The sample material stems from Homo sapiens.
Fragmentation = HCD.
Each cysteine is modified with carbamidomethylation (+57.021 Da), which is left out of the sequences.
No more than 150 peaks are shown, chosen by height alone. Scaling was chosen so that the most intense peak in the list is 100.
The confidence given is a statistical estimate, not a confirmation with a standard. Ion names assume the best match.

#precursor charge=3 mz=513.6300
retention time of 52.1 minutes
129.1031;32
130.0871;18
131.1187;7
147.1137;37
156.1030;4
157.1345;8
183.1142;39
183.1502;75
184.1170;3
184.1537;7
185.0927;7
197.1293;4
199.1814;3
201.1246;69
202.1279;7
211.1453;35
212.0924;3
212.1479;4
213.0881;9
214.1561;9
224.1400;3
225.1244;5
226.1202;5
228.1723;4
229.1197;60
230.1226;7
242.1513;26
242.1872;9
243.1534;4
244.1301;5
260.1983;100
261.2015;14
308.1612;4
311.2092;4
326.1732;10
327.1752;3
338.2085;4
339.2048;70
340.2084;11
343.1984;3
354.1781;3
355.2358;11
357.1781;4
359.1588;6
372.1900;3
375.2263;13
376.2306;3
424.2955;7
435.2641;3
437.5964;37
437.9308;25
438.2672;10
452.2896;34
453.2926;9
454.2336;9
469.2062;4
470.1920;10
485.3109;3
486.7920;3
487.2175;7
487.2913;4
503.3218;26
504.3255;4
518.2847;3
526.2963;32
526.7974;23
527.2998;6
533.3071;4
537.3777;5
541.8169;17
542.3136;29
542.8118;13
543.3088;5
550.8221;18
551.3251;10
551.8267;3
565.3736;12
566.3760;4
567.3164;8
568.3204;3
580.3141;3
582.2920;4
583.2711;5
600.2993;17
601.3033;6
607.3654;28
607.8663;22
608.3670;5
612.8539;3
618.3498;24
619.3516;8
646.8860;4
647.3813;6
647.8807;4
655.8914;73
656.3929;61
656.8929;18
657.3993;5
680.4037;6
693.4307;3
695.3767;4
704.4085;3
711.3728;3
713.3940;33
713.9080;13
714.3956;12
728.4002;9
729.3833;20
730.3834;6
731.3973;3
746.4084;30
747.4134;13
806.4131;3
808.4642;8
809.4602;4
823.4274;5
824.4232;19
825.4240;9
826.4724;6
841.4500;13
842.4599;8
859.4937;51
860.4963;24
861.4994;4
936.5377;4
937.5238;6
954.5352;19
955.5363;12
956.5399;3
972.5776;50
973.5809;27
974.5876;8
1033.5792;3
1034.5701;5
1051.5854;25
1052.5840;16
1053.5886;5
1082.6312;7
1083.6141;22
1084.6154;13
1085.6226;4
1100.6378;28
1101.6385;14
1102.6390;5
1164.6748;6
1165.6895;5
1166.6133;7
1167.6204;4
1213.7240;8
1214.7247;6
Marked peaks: y1-H2O 129.1031 | y1-NH3 130.0871 | y1 147.1137 | internal PL-CO 183.1502 | internal PL-CO M+1 184.1537 | internal DP-CO 185.0927 | a2 201.1246 | a2 M+1 202.1279 | internal PL 211.1453 | internal PL M+1 212.1479 | internal DP 213.0881 | internal LQ-CO 214.1561 | b2 229.1197 | b2 M+1 230.1226 | internal LQ 242.1513 | y2-H2O 242.1872 | internal LQ M+1 243.1534 | internal DK 244.1301 | y2 260.1983 | y2 M+1 261.2015 | b3-H2O 308.1612 | b3 326.1732 | b3 M+1 327.1752 | internal PLQ 339.2048 | internal PLQ M+1 340.2084 | internal LQL 355.2358 | internal LQD 357.1781 | internal DKD 359.1588 | internal QDK 372.1900 | y3 375.2263 | y3 M+1 376.2306 | y11^3 437.5964 | y11^3 M+1 437.9308 | y11^3 M+2 438.2672 | internal PLQL 452.2896 | internal PLQL M+1 453.2926 | internal DPLQ 454.2336 | y4-H2O 485.3109 | y8^2 486.7920 | internal QDKD 487.2175 | y8^2 M+1 487.2913 | y4 503.3218 | y4 M+1 504.3255 | y9-H2O^2 541.8169 | y9-NH3^2 542.3136 | y9-NH3^2 M+1 542.8118 | y9-NH3^2 M+2 543.3088 | y9^2 550.8221 | y9^2 M+1 551.3251 | y9^2 M+2 551.8267 | internal PLQLL 565.3736 | internal PLQLL M+1 566.3760 | b5 567.3164 | b5 M+1 568.3204 | y10^2 607.3654 | y10^2 M+1 607.8663 | y10^2 M+2 608.3670 | y5 618.3498 | y5 M+1 619.3516 | y11-H2O^2 646.8860 | y11-NH3^2 647.3813 | y11-NH3^2 M+1 647.8807 | y11^2 655.8914 | y11^2 M+1 656.3929 | y11^2 M+2 656.8929 | y11^2 M+3 657.3993 | b6 680.4037 | internal PLQLLQ 693.4307 | y6-H2O 728.4002 | y6-NH3 729.3833 | y6-NH3 M+1 730.3834 | y6 746.4084 | y6 M+1 747.4134 | y7 859.4937 | y7 M+1 860.4963 | y7 M+2 861.4994 | y8 972.5776 | y8 M+1 973.5809 | y8 M+2 974.5876 | y9-H2O 1082.6312 | y9-NH3 1083.6141 | y9-NH3 M+1 1084.6154 | y9-NH3 M+2 1085.6226 | y9 1100.6378 | y9 M+1 1101.6385 | y9 M+2 1102.6390 | b10 1164.6748 | y10 1213.7240 | y10 M+1 1214.7247
Candidates:
- IDPLQLLQDKDLK 90%
Mods: none
Chemical formula: C69H119N17O22
Precursor error: -2.2 ppm
Share of listed intensity explained: 76%
Protein match: Endophilin-A3 (SH3GL3, Q99963)
Protein positions: 140-152
Taxon: Homo sapiens
Stretches of unproven order: I1-D2